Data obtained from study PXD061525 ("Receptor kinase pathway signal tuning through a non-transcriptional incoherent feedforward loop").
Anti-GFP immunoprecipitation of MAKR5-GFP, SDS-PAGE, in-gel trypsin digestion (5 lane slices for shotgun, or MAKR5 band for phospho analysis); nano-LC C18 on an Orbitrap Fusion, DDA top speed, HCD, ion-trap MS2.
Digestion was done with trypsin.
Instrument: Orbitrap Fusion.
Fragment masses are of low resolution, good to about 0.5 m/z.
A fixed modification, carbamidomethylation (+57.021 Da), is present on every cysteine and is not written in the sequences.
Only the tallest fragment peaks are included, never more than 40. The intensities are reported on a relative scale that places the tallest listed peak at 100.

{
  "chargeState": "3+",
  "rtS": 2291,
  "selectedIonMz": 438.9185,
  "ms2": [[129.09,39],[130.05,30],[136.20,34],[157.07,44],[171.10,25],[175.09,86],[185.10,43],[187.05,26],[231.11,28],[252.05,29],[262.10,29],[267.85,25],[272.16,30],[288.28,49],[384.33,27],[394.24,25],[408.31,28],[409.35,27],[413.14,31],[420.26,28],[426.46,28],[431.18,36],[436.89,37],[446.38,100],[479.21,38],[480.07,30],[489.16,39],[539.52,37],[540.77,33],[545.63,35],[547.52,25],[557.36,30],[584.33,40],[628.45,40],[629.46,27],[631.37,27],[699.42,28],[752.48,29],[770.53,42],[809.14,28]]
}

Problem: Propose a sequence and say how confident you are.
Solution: KQVLDDAVSALR - very strong, 99%

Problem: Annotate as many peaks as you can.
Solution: b2^2 129.09, y1 175.09, y2 288.28, b8-18^2 426.46, y4 446.38, b9^2 479.21, y5 545.63, b5 584.33, b6 699.42, b7-18 752.48, b7 770.53

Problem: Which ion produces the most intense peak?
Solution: For m/z 446.38, the assignment is y4: the last 4 residues (SALR), charge 1+.

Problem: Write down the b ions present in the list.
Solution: b2, b5, b6, b7 and b9.